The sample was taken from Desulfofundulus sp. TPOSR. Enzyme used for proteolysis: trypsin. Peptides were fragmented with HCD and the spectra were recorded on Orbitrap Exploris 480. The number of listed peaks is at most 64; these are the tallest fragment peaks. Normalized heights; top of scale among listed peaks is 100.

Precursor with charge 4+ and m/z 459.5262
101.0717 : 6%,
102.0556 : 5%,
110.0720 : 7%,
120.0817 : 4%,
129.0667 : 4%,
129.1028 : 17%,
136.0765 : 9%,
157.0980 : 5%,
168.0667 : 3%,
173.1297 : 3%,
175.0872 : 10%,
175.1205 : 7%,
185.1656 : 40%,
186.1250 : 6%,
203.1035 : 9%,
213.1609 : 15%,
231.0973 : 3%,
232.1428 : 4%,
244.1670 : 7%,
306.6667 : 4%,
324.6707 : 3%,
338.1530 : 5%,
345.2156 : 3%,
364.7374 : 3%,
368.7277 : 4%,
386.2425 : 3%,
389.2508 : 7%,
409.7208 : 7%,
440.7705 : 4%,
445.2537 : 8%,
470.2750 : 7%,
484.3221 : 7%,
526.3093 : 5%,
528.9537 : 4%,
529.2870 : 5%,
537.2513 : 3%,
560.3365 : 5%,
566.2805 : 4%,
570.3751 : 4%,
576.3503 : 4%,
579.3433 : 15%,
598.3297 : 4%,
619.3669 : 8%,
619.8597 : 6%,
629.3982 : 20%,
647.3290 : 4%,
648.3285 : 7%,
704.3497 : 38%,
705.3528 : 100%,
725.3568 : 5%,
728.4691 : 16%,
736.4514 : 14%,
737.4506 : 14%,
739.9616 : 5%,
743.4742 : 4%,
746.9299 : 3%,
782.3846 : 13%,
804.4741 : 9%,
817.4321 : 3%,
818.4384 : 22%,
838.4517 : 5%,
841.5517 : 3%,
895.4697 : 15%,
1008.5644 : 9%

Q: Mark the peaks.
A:
| m/z | ion |
|---|---|
| 629.3982 | y6 |
| 129.1028 | a2 |
| 728.4691 | y7 |
| 579.3433 | y17^3 |
| 804.4741 | y15^2 |
| 244.1670 | y2 |
| 157.0980 | b2 |
| 739.9616 | y14^2 |
| 102.0556 | immonium E |
| 560.3365 | y16^3 |
| 364.7374 | y7^2 |
| 345.2156 | y3 |
| 841.5517 | y8 |

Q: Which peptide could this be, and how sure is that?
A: VGAEVRPGDILVGKVTPK
Confidence in the match: 99%

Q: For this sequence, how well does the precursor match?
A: That is an error of +4.4 ppm, since the calculated m/z is 459.5242.

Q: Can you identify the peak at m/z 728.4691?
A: It is y7 at m/z 728.4691: the last 7 residues (VGKVTPK), charge 1+.

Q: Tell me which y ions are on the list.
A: y2, y3, y6, y7, y8, y14, y15, y16 and y17.

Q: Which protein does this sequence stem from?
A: DNA-directed RNA polymerase subunit beta (rpoB, A0A6N7IMS9, Desulfofundulus thermobenzoicus), residues 763 to 780 (other genes whose proteins hold it: 1).